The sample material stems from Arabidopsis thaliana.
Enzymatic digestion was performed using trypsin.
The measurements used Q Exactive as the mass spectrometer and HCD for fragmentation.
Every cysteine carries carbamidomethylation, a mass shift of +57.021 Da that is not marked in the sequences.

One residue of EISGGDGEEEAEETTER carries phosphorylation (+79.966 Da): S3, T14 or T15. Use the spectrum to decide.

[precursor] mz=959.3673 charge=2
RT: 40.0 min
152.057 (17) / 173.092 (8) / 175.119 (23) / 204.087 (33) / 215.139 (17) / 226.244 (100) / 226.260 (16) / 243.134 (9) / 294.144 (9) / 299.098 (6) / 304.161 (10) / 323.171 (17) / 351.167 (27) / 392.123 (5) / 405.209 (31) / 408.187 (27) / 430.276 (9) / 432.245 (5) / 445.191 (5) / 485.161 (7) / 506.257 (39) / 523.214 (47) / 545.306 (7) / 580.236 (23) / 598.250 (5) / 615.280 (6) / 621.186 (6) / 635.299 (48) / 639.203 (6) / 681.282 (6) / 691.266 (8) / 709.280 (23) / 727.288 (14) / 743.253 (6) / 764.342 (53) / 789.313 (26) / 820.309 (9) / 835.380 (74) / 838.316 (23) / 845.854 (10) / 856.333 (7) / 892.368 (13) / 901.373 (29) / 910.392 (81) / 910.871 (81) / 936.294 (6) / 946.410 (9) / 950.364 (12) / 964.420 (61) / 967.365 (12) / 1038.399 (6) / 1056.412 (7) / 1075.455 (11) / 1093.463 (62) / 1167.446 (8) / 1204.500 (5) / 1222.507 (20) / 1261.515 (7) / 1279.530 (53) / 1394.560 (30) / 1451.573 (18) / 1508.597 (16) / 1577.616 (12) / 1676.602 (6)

A modification at S3 accounts for y7 at 835.380, y8 at 964.420 and y9 at 1093.463, whereas one at T14 does not. Ion evidence (y7 at 835.380, y8 at 964.420 and y9 at 1093.463) fits S3, not T15. The answer is S3, corresponding to EIS(+79.97)GGDGEEEAEETTER.

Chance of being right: 0.99
Matched peaks:
m/z 175.119: y1
m/z 215.139: a2
m/z 243.134: b2
m/z 304.161: y2
m/z 392.123: b3-H2O
m/z 405.209: y3
m/z 506.257: y4
m/z 598.250: b7-H3PO4
m/z 621.186: b6-H2O
m/z 635.299: y5
m/z 639.203: b6
m/z 727.288: b8-H3PO4
m/z 764.342: y6
m/z 789.313: y15-H3PO4^2
m/z 835.380: y7
m/z 845.854: y16-H3PO4^2
m/z 856.333: b9-H3PO4
m/z 936.294: b9-H2O
m/z 946.410: y8-H2O
m/z 950.364: precursor-H2O^2
m/z 964.420: y8
m/z 1056.412: b11-H3PO4
m/z 1075.455: y9-H2O
m/z 1093.463: y9
m/z 1204.500: y10-H2O
m/z 1222.507: y10
m/z 1261.515: y11-H2O
m/z 1279.530: y11
m/z 1394.560: y12
m/z 1451.573: y13
m/z 1508.597: y14
m/z 1577.616: y15-H3PO4